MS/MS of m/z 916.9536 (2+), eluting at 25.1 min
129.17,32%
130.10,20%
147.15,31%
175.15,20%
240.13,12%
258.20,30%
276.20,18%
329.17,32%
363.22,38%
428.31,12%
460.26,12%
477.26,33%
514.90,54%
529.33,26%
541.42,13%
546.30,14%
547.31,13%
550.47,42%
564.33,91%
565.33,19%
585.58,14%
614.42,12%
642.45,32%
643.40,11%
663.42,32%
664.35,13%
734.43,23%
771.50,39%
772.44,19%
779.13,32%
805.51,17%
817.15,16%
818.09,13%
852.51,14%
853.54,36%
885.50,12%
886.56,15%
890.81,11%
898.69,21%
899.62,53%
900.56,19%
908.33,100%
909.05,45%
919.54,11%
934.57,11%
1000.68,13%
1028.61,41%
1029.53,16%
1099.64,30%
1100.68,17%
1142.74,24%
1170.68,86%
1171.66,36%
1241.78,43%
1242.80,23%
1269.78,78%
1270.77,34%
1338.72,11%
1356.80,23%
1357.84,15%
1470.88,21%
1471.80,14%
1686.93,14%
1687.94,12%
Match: RGDVTIEQEAAVSNSEK, probability 99%
Chemical formula: C74H125N23O31
Intensity explained: 76%
Neutral mass: 1831.893 Da
Order taken from the database: R1-D3
Annotation:
129.17,a1
147.15,y1
258.20,y2-H2O
276.20,y2
329.17,b3
363.22,y3
428.31,b4
460.26,y4-NH3
477.26,y4
514.90,b9²⁺
529.33,b5
546.30,y5-H2O
550.47,b10²⁺
564.33,y5
565.33,y5+i
614.42,a6
642.45,b6
643.40,b6+i
663.42,y6
664.35,y6+i
734.43,y7
771.50,b7
772.44,b7+i
805.51,y8
899.62,b8
900.56,b8+i
908.33,precursor-H2O²⁺
934.57,y9
1028.61,b9
1029.53,b9+i
1099.64,b10
1100.68,b10+i
1170.68,b11
1171.66,b11+i
1269.78,b12
1270.77,b12+i
1338.72,b13-H2O
1356.80,b13
1357.84,b13+i
1470.88,b14
1471.80,b14+i
1686.93,b16
1687.94,b16+i

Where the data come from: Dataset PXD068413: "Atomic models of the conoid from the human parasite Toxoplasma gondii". Sample species: Toxoplasma gondii. Proteolysis was carried out with trypsin. Spectra were acquired on Orbitrap Eclipse. MS2 resolution: low (0.5 m/z tolerance).